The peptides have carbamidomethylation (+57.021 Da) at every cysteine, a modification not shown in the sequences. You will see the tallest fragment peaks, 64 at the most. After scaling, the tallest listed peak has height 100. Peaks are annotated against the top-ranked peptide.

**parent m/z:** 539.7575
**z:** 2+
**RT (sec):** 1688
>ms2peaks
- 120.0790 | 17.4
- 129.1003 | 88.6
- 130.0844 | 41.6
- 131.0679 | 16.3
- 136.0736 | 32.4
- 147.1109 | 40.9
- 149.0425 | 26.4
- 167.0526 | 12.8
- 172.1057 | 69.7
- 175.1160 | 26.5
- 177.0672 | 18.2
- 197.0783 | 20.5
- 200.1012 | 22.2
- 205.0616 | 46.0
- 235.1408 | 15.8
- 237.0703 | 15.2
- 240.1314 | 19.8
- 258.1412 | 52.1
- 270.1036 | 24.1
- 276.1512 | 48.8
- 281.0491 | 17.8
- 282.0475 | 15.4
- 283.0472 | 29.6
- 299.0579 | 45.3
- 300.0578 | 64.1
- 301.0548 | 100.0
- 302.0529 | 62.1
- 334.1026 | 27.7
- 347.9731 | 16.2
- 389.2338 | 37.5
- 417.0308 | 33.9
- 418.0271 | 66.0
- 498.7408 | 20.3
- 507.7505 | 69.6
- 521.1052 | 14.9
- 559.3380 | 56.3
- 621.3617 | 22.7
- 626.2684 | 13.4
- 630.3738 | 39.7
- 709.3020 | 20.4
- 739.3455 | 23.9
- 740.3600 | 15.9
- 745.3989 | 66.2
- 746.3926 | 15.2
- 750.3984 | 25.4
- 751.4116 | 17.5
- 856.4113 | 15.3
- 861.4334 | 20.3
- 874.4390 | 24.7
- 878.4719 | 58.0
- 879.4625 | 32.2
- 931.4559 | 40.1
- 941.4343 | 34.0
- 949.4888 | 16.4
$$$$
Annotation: 147.1109 -> y1 | 276.1512 -> y2 | 389.2338 -> y3 | 559.3380 -> y5 | 630.3738 -> y6 | 745.3989 -> y7 | 874.4390 -> y8 | 931.4559 -> y9 | 205.0616 -> b2 | 334.1026 -> b3 | 129.1003 -> y1-H2O | 130.0844 -> y1-NH3 | 258.1412 -> y2-H2O | 270.1036 -> b3-CH4SO | 626.2684 -> b7-CH4SO | 177.0672 -> a2 | 507.7505 -> precursor-CH4SO^2+
Likeliest peptide: M(ox)GEDAGLLEK (confidence 0.99)
Calculated mass: 1077.5012 Da | Mass error: -0.7 ppm | Share of listed intensity explained: 40% | Measured neutral mass: 1077.500 Da

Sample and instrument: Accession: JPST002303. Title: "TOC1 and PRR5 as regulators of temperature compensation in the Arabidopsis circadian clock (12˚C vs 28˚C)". The sample originates from Arabidopsis thaliana. Digestion enzyme: trypsin. MS2 spectra: HCD, acquired on Orbitrap Exploris 480.